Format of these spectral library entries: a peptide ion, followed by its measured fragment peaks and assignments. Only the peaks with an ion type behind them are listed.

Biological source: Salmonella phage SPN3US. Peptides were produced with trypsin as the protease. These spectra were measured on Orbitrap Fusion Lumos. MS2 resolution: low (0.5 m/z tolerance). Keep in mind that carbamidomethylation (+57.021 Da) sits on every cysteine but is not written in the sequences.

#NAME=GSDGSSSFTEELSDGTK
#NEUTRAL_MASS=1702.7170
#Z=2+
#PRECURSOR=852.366
peak_mz=129.04 | int=37 | id=y(1)-H2O+; peak_mz=145.11 | int=38 | id=b(2)+; peak_mz=147.09 | int=33 | id=y(1)+; peak_mz=242.03 | int=50 | id=b(3)-H2O+; peak_mz=260.06 | int=29 | id=b(3)+;
peak_mz=305.15 | int=100 | id=y(3)+; peak_mz=376.19 | int=45 | id=a(5)+; peak_mz=386.11 | int=21 | id=b(5)-H2O+; peak_mz=403.22 | int=24 | id=y(4)-NH3+; peak_mz=420.21 | int=40 | id=y(4)+;
peak_mz=473.15 | int=23 | id=b(6)-H2O+; peak_mz=491.28 | int=50 | id=b(6)+; peak_mz=507.17 | int=98 | id=y(5)+; peak_mz=620.31 | int=55 | id=y(6)+; peak_mz=749.38 | int=51 | id=y(7)+;
peak_mz=843.23 | int=22 | id=precursor-H2O++; peak_mz=878.35 | int=54 | id=y(8)+; peak_mz=979.33 | int=86 | id=y(9)+; peak_mz=1126.39 | int=56 | id=y(10)+; peak_mz=1196.60 | int=29 | id=y(11)-NH3+;
peak_mz=1213.46 | int=46 | id=y(11)+; peak_mz=1300.42 | int=34 | id=y(12)+
Confidence: 0.99

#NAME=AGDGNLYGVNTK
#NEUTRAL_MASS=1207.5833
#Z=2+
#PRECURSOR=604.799
peak_mz=129.12 | int=92 | id=b(2)+; peak_mz=136.17 | int=46 | id=immonium Y; peak_mz=147.12 | int=66 | id=y(1)+; peak_mz=244.09 | int=61 | id=b(3)+; peak_mz=248.25 | int=39 | id=y(2)+;
peak_mz=301.13 | int=37 | id=b(4)+; peak_mz=362.25 | int=68 | id=y(3)+; peak_mz=398.10 | int=51 | id=b(5)-NH3+ or y(7)++; peak_mz=518.25 | int=100 | id=y(5)+; peak_mz=681.27 | int=98 | id=y(6)+
Confidence: 0.99

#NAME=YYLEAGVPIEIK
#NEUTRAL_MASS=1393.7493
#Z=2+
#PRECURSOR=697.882
peak_mz=129.14 | int=20 | id=y(1)-H2O+; peak_mz=243.15 | int=20 | id=y(2)-NH3+; peak_mz=260.20 | int=12 | id=y(2)+; peak_mz=299.17 | int=100 | id=a(2)+; peak_mz=327.12 | int=60 | id=b(2)+;
peak_mz=371.24 | int=11 | id=y(3)-H2O+; peak_mz=389.27 | int=10 | id=y(3)+; peak_mz=440.20 | int=10 | id=b(3)+; peak_mz=599.34 | int=65 | id=y(5)+; peak_mz=755.40 | int=18 | id=y(7)+;
peak_mz=826.45 | int=24 | id=y(8)+; peak_mz=955.52 | int=16 | id=y(9)+; peak_mz=1068.52 | int=10 | id=y(10)+
Confidence: 0.99